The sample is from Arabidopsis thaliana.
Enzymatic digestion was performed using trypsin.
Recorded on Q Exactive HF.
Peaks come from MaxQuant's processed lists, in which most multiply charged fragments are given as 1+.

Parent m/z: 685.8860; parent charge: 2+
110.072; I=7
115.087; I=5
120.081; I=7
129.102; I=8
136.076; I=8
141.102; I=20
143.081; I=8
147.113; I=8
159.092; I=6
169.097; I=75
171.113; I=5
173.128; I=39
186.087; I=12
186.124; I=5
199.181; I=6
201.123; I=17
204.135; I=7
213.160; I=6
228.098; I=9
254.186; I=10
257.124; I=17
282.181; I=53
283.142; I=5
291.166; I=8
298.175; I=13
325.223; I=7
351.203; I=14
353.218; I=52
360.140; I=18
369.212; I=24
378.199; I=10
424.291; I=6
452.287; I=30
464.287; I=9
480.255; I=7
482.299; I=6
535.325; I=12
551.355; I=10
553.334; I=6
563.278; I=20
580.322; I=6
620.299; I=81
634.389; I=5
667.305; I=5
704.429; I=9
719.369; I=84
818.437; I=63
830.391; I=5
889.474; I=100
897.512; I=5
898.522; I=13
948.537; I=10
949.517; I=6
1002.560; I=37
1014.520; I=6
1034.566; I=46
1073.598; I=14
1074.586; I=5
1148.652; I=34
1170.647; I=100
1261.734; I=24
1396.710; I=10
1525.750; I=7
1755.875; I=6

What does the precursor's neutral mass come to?
The neutral mass is 1369.757 Da, from (m/z − 1.00728) × 2.

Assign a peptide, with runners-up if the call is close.
SLPAIAVVGGQSSGK
Assignment confidence: 0.99
Could also be: nothing close

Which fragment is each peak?
129.10 = y1-18, 141.10 = internal-PA-28, 147.11 = y1, 169.10 = internal-PA, 171.11 = internal-AV, 173.13 = a2, 186.09 = internal-GQ, 186.12 = y2-18, 201.12 = b2, 204.14 = y2, 282.18 = internal-LPA, 291.17 = y3, 298.18 = b3, 351.20 = b4-18, 353.22 = internal-PAIA, 369.21 = b4, 378.20 = y4, 452.29 = internal-PAIAV, 464.29 = b5-18, 482.30 = b5, 535.33 = b6-18, 551.36 = internal-PAIAVV, 553.33 = b6, 563.28 = y6, 620.30 = y7, 634.39 = b7-18, 719.37 = y8, 818.44 = y9, 889.47 = y10, 1002.56 = y11, 1073.60 = y12, 1170.65 = y13